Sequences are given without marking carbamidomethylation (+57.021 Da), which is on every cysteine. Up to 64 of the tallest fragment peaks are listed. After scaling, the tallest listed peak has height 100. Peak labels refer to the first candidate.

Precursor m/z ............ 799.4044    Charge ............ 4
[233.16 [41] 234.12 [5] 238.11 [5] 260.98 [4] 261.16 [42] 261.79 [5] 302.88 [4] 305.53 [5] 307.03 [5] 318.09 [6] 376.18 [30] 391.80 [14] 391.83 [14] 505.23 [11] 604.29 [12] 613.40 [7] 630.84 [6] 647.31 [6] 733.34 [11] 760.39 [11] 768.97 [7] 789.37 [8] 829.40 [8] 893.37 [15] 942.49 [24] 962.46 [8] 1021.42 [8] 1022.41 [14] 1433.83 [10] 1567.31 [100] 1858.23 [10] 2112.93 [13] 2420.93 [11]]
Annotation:
ion	m/z
y4	376.18
y5	505.23
y6	604.29
y7	733.34
y8	893.37
y9	1022.41
b2	261.16
b6	647.31
b7	760.39
b9-H2O	942.49
a2	233.16
Peptide: IFVDDGLLSLVVLDKGPDYLECEVEN(+0.98)GGK - 75%

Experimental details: Sample species: Schistosoma mansoni. Sample details: material: esophageal fragment; time: adult, 45 days after mouse infection. The proteins had been digested by trypsin.